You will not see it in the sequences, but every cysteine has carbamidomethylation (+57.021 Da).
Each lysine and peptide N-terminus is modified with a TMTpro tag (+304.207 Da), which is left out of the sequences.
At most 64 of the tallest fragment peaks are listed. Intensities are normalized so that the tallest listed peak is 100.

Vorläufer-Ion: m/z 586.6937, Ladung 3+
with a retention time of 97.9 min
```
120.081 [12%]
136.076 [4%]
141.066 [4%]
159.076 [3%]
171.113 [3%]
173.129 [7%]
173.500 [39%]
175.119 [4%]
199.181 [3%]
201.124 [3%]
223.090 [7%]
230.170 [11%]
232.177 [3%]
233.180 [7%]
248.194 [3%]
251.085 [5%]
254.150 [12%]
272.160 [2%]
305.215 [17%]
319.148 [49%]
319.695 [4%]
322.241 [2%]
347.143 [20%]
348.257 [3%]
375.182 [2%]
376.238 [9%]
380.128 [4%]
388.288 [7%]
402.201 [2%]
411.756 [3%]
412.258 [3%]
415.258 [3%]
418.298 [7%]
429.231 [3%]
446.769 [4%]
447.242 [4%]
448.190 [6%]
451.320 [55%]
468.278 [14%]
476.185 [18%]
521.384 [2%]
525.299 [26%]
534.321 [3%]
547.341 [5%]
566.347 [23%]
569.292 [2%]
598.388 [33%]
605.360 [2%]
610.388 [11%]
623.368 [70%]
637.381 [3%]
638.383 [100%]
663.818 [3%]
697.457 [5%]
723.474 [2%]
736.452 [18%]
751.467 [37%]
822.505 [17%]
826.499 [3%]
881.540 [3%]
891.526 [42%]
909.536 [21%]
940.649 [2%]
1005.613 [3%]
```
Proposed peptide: YGLLASILGDK, confident, 99%
PTMs: only the fixed ones | Molecular formula: C69[13C]14H138N14[15N]4O22 | Precursor mass error: +0.5 ppm | Matched intensity: 61% | Bonds covered: 10 of 10 | Precursor neutral mass: 1757.059 Da | Stretches of unproven order: none
Assignments:
- y1, 451.320
- y2, 566.347
- y3, 623.368
- y4, 736.452
- b1, 468.278
- b2, 525.299
- b3, 638.383
- b4, 751.467
- b5, 822.505
- b6, 909.536
- y3-H2O, 605.360
- b6-H2O, 891.526
- a3, 610.388
- a4, 723.474
- a6, 881.540
- AS-H2O internal, 141.066
- AS internal, 159.076
- GL internal, 171.113
- SI-CO internal, 173.129
- SI internal, 201.124
- LAS-H2O internal, 254.150
- LAS internal, 272.160
- immonium Y, 136.076
- intact tag, 305.215

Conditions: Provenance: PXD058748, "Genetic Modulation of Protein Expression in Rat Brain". The sample derives from Rattus norvegicus. Conditions of this sample: material: whole brain. Protease used: trypsin. Instrument used: Orbitrap Fusion. Fragmentation used: HCD.